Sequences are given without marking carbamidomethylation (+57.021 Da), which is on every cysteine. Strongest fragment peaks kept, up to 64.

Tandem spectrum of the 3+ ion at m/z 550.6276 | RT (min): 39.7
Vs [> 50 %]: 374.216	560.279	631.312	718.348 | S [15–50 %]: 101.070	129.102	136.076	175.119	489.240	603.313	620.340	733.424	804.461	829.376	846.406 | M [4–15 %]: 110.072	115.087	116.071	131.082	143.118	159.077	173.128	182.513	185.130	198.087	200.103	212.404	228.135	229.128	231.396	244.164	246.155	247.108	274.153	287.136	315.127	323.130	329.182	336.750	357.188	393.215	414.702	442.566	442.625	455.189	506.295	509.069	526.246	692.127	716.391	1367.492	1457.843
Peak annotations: 175.12 y1 +R; 246.16 y2 +A; 374.22 y3 +Q; 489.24 y4 +D; 560.28 y5 +A; 631.31 y6 +A; 718.35 y7 +S; 846.41 y8 +Q; 393.22 b3 +KYT; 506.30 b4 +L; 620.34 b5 +N; 733.42 b6 +L; 804.46 b7 +A; 229.13 y2-NH3; 357.19 y3-NH3; 829.38 y8-NH3; 414.70 y8-H2O(2+); 274.15 b2-H2O; 603.31 b5-NH3; 716.39 b6-NH3; 131.08 SA-CO internal; 159.08 SA internal; 185.13 LA internal; 200.10 AQ internal; 228.14 LN internal; 287.14 AQS internal; 315.13 ADQ internal; 329.18 TLN internal; 101.07 immonium Q; 136.08 immonium Y
Match: KYTLNLAQSAADQAR
Conf.: confident, 99%
Next best: none
Molecular formula: C70H116N22O24
Calculated mass: 1648.8533 Da
Bond coverage: 12 of 14
Neutral mass: 1648.861 Da

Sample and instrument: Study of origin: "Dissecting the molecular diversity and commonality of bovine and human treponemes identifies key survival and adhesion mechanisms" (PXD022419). Sample details: material: cell pellet. Cleavage enzyme: trypsin. Mass spectrometer: Q Exactive.